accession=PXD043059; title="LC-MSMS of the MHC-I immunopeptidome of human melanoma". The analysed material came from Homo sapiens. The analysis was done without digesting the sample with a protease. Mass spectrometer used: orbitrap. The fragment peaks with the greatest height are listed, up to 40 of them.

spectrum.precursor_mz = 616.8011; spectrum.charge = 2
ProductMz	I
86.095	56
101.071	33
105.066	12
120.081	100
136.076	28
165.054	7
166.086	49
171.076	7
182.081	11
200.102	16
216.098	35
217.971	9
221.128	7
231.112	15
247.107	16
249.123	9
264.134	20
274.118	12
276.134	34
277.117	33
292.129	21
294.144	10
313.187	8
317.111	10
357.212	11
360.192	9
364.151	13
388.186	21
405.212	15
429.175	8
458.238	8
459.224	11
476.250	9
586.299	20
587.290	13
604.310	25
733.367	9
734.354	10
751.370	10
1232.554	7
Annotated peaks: y1+ +F at 166.086; y2+ +Q at 294.144; b2+ +QY at 292.129; b3+ +I at 405.212; b4+ +A at 476.250; b5+ +Q at 604.310; b6+ +F at 751.370; y2-H2O+ at 276.134; y2-NH3+ at 277.117; y3-NH3+ at 364.151; b2-H2O+ at 274.118; b3-NH3+ at 388.186; b4-H2O+ at 458.238; b4-NH3+ at 459.224; b5-H2O+ at 586.299; b6-H2O+ at 733.367; b6-NH3+ at 734.354; a1+ at 101.071; a2+ at 264.134; AQ internal at 200.102; SQ internal at 216.098; FT-CO internal at 221.128; FT-H2O internal at 231.112; FT internal at 249.123; IAQ internal at 313.187; imm(L/I) at 86.095; imm(F) at 120.081; imm(Y) at 136.076
Candidate: QYIAQFTSQF
Certainty: near certain
Chemical formula: C58H81N13O17 | Calculated monoisotopic mass: 1231.5873 Da | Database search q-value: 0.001 | Neutral mass: 1231.588 Da